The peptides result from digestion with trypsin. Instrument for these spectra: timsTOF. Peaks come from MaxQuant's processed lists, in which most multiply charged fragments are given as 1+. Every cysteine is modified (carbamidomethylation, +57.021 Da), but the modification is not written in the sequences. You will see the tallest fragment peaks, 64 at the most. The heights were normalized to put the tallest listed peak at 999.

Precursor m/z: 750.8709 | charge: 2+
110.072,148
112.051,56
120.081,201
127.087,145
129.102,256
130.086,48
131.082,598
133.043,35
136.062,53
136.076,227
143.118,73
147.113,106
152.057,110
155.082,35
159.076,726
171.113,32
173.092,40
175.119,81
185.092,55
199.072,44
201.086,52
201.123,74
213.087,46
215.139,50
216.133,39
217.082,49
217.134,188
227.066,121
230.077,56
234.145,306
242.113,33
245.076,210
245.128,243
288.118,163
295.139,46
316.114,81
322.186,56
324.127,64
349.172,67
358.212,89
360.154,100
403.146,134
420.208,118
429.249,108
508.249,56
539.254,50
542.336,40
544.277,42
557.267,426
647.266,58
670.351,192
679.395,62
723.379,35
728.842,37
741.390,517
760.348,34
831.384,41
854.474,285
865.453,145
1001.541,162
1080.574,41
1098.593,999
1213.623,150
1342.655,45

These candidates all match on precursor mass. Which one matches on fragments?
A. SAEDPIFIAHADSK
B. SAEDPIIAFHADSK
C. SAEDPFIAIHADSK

C, SAEDPFIAIHADSK. Ion matches (b and y): 14 for A, 12 for B and 18 for C.

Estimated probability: 99%
Ion assignments:
110.072,H immonium
120.081,F immonium
129.102,y1-H2O
130.086,y1-NH3
131.082,a2
147.113,y1
159.076,b2
173.092,int. AE-CO
185.092,int. DP-CO
201.086,int. AE
213.087,int. DP
216.133,y2-H2O
217.082,int. ED-CO
217.134,int. PF-CO
227.066,int. ED-H2O
234.145,y2
245.076,int. ED
245.128,int. PF
288.118,b3
316.114,int. AED
322.186,int. AIH
324.127,int. HAD
349.172,y3
358.212,int. PFI
360.154,int. DPF
403.146,b4
420.208,y4
429.249,int. PFIA
539.254,y5-H2O
542.336,int. PFIAI
557.267,y5
647.266,b6
670.351,y6
679.395,int. PFIAIH
723.379,y7-H2O
741.390,y7
760.348,b7
831.384,b8
854.474,y8
1001.541,y9
1080.574,y10-H2O
1098.593,y10
1213.623,y11
1342.655,y12